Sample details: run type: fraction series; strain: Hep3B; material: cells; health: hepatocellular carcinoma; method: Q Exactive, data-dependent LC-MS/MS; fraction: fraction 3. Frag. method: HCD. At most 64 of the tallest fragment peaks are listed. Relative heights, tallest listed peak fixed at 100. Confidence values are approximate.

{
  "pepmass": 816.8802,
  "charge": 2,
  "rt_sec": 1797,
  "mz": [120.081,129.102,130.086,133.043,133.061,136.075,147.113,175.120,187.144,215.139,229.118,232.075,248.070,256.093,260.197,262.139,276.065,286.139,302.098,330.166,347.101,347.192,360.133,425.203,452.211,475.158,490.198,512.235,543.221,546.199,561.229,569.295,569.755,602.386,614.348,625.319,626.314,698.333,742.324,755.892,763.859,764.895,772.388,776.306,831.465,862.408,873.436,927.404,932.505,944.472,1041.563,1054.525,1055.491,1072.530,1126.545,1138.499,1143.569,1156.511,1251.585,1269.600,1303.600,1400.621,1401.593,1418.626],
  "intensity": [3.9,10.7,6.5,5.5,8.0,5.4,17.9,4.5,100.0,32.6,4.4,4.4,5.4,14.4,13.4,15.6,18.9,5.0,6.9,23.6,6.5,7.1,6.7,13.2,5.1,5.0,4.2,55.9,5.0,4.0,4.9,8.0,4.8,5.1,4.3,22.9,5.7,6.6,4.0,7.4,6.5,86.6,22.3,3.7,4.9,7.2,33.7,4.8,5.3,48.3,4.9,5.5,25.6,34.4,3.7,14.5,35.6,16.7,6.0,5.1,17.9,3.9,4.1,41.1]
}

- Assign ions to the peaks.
  120.081 (imm F), 129.102 (y1-H2O), 130.086 (y1-NH3), 133.043 (imm C(cam)), 136.075 (imm Y), 147.113 (y1), 187.144 (a2), 215.139 (b2), 229.118 (LD internal), 232.075 (C[Carbamidomethyl]A internal), 248.070 (DC[Carbamidomethyl]-CO internal), 262.139 (y2), 276.065 (DC[Carbamidomethyl] internal), 330.166 (b3), 347.101 (DC[Carbamidomethyl]A internal), 360.133 (C[Carbamidomethyl]AQ internal), 425.203 (y3), 475.158 (DC[Carbamidomethyl]AQ internal), 490.198 (b4), 512.235 (y4), 543.221 (b5-H2O), 561.229 (b5), 625.319 (y5), 742.324 (b7-H2O), 772.388 (y6), 873.436 (y7), 944.472 (y8), 1054.525 (y9-H2O), 1072.530 (y9), 1126.545 (y10-NH3), 1143.569 (y10), 1303.600 (y11), 1400.621 (y12-H2O), 1401.593 (y12-NH3), 1418.626 (y12)

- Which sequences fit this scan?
  TLDC[Carbamidomethyl]AQATFISYDK
Est. probability: 0.99

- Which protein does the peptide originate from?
  Cleavage and polyadenylation specificity factor subunit 1 (CPSF1, Q10570), residues 321 to 334.

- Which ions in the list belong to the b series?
  b2, b3, b4 and b5.

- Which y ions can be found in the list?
  y1, y2, y3, y4, y5, y6, y7, y8, y9, y10, y11 and y12.

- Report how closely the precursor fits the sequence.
  Against the calculated m/z of 816.8823, the error is -2.6 ppm.